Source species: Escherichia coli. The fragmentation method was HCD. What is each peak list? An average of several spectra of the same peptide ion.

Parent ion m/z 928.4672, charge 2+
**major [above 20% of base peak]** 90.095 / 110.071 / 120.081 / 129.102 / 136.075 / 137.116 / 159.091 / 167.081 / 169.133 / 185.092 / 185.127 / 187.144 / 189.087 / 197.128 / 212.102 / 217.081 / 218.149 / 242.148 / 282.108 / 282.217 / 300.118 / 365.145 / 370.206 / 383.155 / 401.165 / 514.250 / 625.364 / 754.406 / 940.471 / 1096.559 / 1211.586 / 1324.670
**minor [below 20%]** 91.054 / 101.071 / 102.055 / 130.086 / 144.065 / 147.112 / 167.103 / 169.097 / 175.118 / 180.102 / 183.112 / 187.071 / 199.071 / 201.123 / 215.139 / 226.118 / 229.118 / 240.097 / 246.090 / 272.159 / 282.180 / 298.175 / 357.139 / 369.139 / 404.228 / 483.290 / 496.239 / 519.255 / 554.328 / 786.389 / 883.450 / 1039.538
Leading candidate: DTTTIIDGVGEEAAIQGR[Label:13C(6)15N(4)]
Conf.: high
Modifications: a heavy SILAC label on R18
Elemental formula: C70[13C]6H128N18[15N]4O31
Calculated monoisotopic mass: 1854.9199 Da
Explained intensity: 50%
Source protein: Chaperonin GroEL (groEL, P0A6F5)
Protein's organism: Escherichia coli
Stretches of unproven order: D1-T2, T3-I5
Fragment assignments:
185.127 y1
242.148 y2
370.206 y3
483.290 y4
554.328 y5
625.364 y6
754.406 y7
883.450 y8
940.471 y9
1039.538 y10
1096.559 y11
1211.586 y12
1324.670 y13
217.081 b2
199.071 b2-H2O
300.118 b3-H2O
401.165 b4-H2O
514.250 b5-H2O
189.087 a2
187.071 GE internal
187.144 TI-CO internal
197.128 TI-H2O internal
201.123 ID-CO internal
215.139 TI internal
229.118 ID internal
101.071 Imm-Q
102.055 Imm-E